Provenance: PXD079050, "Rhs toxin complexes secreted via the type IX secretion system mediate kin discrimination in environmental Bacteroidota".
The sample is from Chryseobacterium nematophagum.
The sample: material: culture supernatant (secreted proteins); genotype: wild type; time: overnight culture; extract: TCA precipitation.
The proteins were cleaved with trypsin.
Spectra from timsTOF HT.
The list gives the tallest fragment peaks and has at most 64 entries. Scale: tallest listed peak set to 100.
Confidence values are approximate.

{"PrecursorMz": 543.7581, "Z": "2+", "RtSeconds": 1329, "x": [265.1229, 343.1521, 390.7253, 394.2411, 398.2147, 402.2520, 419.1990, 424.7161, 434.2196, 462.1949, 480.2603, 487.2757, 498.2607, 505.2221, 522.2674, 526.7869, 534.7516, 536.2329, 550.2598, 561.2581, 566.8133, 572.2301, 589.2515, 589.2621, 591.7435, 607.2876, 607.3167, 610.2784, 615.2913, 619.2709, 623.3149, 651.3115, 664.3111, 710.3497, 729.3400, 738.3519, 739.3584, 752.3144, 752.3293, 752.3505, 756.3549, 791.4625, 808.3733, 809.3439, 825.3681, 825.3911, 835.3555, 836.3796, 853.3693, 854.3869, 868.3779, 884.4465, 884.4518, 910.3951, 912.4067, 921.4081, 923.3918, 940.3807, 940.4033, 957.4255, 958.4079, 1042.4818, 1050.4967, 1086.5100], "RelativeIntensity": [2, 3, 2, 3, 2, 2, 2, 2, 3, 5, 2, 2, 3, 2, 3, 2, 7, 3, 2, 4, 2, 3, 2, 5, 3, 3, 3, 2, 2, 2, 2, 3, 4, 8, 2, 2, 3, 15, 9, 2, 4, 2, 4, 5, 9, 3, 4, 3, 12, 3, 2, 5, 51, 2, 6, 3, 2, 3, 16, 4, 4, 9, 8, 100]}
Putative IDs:
1. SDTREYTSK [almost certain, 98%]
Modifications: none
Molecular formula: C44H71N13O19
Precursor mass error: +2.5 ppm
Intensity explained: 48%
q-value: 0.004
Peak assignments: {"434.2196": "y7-NH3^2+", "462.1949": "b8-NH3^2+", "498.2607": "y4", "534.7516": "p-H2O^2+", "550.2598": "int TREY", "572.2301": "b5-NH3", "589.2621": "b5", "610.2784": "y5-NH3", "752.3144": "b6", "835.3555": "b7-H2O", "853.3693": "b7", "884.4465": "y7", "912.4067": "a8", "923.3918": "b8-NH3", "940.4033": "b8", "1086.5100": "p"}